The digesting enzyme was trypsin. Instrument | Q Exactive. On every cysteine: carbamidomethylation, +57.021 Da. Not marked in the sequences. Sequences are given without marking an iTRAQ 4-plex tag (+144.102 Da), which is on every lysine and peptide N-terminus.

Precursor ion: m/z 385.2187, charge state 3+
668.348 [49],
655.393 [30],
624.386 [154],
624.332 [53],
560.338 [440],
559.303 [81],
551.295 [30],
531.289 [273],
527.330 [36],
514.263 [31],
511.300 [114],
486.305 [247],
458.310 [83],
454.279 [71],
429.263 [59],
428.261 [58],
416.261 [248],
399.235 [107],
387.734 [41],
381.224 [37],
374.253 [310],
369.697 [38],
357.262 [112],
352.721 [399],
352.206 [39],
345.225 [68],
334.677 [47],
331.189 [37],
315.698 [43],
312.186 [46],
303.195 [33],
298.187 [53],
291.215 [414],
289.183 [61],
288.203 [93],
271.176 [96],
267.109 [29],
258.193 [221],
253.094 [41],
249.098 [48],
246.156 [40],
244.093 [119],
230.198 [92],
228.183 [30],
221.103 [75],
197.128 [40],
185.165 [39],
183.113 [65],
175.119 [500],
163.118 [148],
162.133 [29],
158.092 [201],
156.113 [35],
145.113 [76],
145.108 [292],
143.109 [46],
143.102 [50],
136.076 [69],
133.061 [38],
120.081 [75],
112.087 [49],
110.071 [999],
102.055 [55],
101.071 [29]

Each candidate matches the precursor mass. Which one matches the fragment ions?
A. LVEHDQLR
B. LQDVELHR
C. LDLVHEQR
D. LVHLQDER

Chosen: A (LVEHDQLR).

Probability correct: 99%
Peak assignments:
| m/z | ion |
|---|---|
| 101.07 | Imm-Q |
| 102.06 | Imm-E |
| 110.07 | Imm-H |
| 112.09 | Imm-R-NH3 |
| 145.11 | whole tag |
| 158.09 | y1-NH3 |
| 175.12 | y1 |
| 230.20 | a1 |
| 244.09 | int. DQ |
| 249.10 | int. EH-H2O |
| 253.09 | int. HD |
| 258.19 | b1 |
| 267.11 | int. EH |
| 271.18 | y2-NH3 |
| 288.20 | y2 |
| 312.19 | b4^2+ |
| 334.68 | y5^2+ |
| 357.26 | b2 |
| 369.70 | b5^2+ |
| 399.24 | y3-NH3 |
| 416.26 | y3 |
| 458.31 | a3 |
| 486.31 | b3 |
| 514.26 | y4-NH3 |
| 531.29 | y4 |
| 668.35 | y5 |